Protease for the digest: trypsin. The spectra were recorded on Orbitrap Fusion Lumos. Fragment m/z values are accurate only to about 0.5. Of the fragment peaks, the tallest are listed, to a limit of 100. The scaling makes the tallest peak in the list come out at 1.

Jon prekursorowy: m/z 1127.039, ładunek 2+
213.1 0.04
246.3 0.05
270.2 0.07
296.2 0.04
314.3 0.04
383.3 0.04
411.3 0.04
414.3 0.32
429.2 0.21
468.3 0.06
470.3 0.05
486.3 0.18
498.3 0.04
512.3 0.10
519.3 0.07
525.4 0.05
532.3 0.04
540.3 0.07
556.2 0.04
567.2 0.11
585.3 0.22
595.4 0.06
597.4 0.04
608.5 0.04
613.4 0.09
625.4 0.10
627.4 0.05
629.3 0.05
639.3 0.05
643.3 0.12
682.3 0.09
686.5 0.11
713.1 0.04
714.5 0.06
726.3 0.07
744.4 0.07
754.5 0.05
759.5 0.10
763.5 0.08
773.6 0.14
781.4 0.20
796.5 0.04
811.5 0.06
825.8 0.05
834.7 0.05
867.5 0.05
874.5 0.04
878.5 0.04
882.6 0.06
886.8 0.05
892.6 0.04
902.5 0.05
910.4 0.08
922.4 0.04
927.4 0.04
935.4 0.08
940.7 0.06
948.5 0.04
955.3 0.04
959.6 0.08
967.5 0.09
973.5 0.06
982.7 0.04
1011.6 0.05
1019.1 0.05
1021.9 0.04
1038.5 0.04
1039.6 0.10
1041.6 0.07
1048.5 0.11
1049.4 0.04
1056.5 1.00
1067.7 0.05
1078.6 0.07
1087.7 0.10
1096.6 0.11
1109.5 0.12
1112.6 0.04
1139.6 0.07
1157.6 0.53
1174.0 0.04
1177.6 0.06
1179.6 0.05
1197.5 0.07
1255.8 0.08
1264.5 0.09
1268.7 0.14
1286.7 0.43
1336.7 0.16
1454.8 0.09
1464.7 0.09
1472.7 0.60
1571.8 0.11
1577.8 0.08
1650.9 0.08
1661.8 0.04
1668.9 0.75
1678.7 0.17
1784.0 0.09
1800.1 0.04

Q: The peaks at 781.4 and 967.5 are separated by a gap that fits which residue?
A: The gap amounts to 186.1; the matching residue is tryptophan (W) at residue mass 186.1.

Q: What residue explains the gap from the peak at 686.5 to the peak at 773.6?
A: The peaks are 87.1 apart, matching serine (S) with residue mass 87.0.

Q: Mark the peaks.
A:
ion	m/z
y4	414.3
y6 +SQ	629.3
y7 +G	686.5
y8 +S	773.6
y9 +E	902.5
y10 +G	959.6
y11 +P	1056.5
y12 +T	1157.6
y13 +E	1286.7
y14 +W	1472.7
y15 +V	1571.8
y16 +P	1668.9
y17 +D	1784.0
y17(2+)	892.6
b5	470.3
b6 +D	585.3
b7 +P	682.3
b8 +V	781.4
b9 +W	967.5
b10 +E	1096.6
b11 +T	1197.5
y5-NH3	525.4
y11-H2O	1038.5
y11-NH3	1039.6
y12-H2O	1139.6
y13-H2O	1268.7
y14-H2O	1454.8
y16-H2O	1650.9
b6-H2O	567.2
b8-H2O	763.5
b10-H2O	1078.6
b11-H2O	1179.6

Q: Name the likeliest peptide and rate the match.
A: VGPDTDPVWETPGESGSQPGLK
Confidence: high
Competing matches: none close

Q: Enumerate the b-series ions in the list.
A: b5, b6, b7, b8, b9, b10 and b11.